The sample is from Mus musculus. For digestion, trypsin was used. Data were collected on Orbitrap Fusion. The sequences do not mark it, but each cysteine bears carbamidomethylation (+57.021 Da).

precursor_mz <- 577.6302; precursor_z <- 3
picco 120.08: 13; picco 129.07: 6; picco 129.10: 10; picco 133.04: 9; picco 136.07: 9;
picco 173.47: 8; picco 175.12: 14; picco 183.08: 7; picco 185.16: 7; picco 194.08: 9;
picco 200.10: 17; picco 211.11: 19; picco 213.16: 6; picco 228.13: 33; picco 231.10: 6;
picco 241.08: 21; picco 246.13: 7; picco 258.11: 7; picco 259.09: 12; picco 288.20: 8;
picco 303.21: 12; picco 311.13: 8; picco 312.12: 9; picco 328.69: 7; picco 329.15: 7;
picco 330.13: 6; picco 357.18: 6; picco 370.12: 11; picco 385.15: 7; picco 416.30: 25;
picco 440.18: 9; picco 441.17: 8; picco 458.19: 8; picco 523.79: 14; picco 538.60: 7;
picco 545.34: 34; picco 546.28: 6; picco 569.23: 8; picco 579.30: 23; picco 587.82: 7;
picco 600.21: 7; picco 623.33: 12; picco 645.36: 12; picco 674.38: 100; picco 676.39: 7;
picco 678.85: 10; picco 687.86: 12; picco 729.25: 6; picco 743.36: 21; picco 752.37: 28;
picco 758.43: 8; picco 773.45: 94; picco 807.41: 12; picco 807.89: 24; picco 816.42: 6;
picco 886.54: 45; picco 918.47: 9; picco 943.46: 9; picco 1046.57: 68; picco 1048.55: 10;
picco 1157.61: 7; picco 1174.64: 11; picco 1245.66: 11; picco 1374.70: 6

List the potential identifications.
VQEEAQCLVEELRK
ID confidence: confident

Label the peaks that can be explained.
m/z 129.10: y1-18
m/z 133.04: C(cam) immonium
m/z 185.16: internal LV-28
m/z 200.10: internal AQ
m/z 211.11: b2-17
m/z 213.16: internal LV
m/z 228.13: b2
m/z 231.10: internal EE-28
m/z 241.08: internal EE-18
m/z 258.11: internal QE
m/z 259.09: internal EE
m/z 303.21: y2
m/z 311.13: internal EAQ-18
m/z 312.12: internal EEA-18
m/z 328.69: y5-18^2
m/z 329.15: internal EAQ
m/z 330.13: internal EEA
m/z 357.18: b3
m/z 416.30: y3
m/z 458.19: internal QEEA
m/z 523.79: y8^2
m/z 545.34: y4
m/z 579.30: y9-17^2
m/z 587.82: y9^2
m/z 623.33: y10^2
m/z 674.38: y5
m/z 678.85: y11-18^2
m/z 687.86: y11^2
m/z 752.37: y12^2
m/z 773.45: y6
m/z 807.41: y13-18^2
m/z 807.89: y13-17^2
m/z 816.42: y13^2
m/z 886.54: y7
m/z 1046.57: y8
m/z 1157.61: y9-17
m/z 1174.64: y9
m/z 1245.66: y10
m/z 1374.70: y11